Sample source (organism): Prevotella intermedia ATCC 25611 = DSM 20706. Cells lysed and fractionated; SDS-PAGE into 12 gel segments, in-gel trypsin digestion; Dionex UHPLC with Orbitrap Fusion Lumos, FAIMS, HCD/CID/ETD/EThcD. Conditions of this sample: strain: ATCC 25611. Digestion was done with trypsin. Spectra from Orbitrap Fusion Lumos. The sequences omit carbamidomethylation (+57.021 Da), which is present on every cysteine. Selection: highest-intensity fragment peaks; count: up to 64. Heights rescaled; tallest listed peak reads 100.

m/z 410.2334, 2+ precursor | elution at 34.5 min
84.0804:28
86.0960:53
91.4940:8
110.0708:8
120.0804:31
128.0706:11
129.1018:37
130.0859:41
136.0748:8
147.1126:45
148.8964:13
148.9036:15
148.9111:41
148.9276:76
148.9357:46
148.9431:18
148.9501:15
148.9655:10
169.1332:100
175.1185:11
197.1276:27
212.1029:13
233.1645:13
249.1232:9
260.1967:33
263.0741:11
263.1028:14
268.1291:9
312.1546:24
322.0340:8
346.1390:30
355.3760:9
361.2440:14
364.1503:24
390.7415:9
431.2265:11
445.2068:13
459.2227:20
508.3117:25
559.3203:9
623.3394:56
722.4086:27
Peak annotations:
y_1 +K 147.1126
y_2 +L 260.1967
y_3 +T 361.2440
y_4 +F 508.3117
y_5 +D 623.3394
y_6 +V 722.4086
b_2 +PV 197.1276
b_3 +D 312.1546
b_4 +F 459.2227
y_1-H2O 129.1018
y_1-NH3 130.0859
a_2 169.1332
a_4 431.2265
FT internal 249.1232
DF internal 263.1028
DFT-H2O internal 346.1390
DFT internal 364.1503
Imm-K-NH3 84.0804
Imm-L/I 86.0960
Imm-F 120.0804
Proposed sequence: PVDFTLK 99%
Formula: C39H62N8O11 | Bonds covered: 6 of 6 | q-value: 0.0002